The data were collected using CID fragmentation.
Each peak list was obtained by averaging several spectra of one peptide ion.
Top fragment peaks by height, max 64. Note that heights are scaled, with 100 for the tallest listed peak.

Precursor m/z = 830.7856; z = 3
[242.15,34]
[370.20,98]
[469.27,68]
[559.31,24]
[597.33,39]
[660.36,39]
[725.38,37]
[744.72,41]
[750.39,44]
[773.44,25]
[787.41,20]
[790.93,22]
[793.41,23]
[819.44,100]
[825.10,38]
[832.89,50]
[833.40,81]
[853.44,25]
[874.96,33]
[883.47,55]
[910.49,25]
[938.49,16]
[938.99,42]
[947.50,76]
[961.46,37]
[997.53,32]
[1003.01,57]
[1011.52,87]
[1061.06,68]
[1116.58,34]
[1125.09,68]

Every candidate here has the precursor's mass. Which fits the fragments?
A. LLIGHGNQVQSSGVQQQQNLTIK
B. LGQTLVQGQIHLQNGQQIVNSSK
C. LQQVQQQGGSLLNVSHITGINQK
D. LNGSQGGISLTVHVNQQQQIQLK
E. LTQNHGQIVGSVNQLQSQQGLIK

C fits best. Ion matches (b and y): 0 for A, 0 for B, 17 for C, 0 for D and 2 for E.

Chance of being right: 99%
Labelled peaks: 559.31 = y5+; 660.36 = y6+; 773.44 = y7+; 997.53 = y9+; 790.93 = y15++; 819.44 = y16++; 883.47 = y17++; 947.50 = y18++; 1011.52 = y19++; 1061.06 = y20++; 1125.09 = y21++; 750.39 = y21+++; 242.15 = b2+; 370.20 = b3+; 469.27 = b4+; 597.33 = b5+; 725.38 = b6+; 853.44 = b7+; 874.96 = y17-NH3++; 938.49 = y18-H2O++; 938.99 = y18-NH3++; 1003.01 = y19-NH3++; 1116.58 = y21-NH3++; 825.10 = prec-NH3+++